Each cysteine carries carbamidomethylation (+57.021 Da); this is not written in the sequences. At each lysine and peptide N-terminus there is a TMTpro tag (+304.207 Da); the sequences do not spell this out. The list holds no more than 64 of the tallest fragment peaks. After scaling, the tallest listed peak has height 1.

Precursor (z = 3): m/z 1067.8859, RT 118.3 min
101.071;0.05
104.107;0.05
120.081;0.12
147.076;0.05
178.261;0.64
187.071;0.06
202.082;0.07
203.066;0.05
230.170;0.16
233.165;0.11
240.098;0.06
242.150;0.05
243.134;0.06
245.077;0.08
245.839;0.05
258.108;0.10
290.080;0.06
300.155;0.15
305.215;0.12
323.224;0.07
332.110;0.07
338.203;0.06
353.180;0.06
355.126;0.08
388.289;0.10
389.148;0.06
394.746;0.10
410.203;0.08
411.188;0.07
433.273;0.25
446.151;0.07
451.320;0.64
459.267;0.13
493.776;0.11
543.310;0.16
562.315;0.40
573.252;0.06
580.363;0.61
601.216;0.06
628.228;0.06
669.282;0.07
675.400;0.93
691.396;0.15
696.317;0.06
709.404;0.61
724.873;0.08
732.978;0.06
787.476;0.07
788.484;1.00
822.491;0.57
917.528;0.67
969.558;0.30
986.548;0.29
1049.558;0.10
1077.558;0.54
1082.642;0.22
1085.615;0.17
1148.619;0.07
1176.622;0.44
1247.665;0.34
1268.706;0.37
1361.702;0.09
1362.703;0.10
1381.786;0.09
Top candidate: QELIECVANSDEQLGELFLEEK (confidence 99%)
Calculated monoisotopic mass: 3200.6408 Da
Mass error: -1.5 ppm
Explained intensity: 75%
Source protein: Elongation factor G, mitochondrial (Gfm1, Q8K0D5)
Protein positions: 252-273
Organism: Mus musculus
Fragment matches: [(101.07, "Imm-Q"), (120.08, "Imm-F"), (187.07, "int(GE)"), (202.08, "int(NS)"), (203.07, "int(SD)"), (240.10, "int(EQ-H2O)"), (242.15, "int(QL)"), (243.13, "int(EL)"), (245.08, "int(DE)"), (258.11, "int(EQ)"), (290.08, "int(EC)"), (300.16, "int(LGE)"), (305.22, "whole tag"), (332.11, "int(SDE)"), (389.15, "int(ECV)"), (433.27, "b1"), (446.15, "int(NSDE)"), (451.32, "y1"), (562.32, "b2"), (580.36, "y2"), (675.40, "b3"), (691.40, "y9(2+)"), (709.40, "y3"), (788.48, "b4"), (822.49, "y4"), (917.53, "b5"), (969.56, "y5"), (1049.56, "a6"), (1077.56, "b6"), (1082.64, "y6"), (1176.62, "b7"), (1247.67, "b8"), (1268.71, "y8"), (1361.70, "b9"), (1362.70, "b9 13C"), (1381.79, "y9")]

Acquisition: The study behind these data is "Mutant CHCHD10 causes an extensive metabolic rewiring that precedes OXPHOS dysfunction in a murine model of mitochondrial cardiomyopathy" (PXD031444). The sample was taken from Mus musculus. Experimental condition: material: heart. Digestion of the proteins employed trypsin. Data were collected with HCD fragmentation on Orbitrap Fusion Lumos.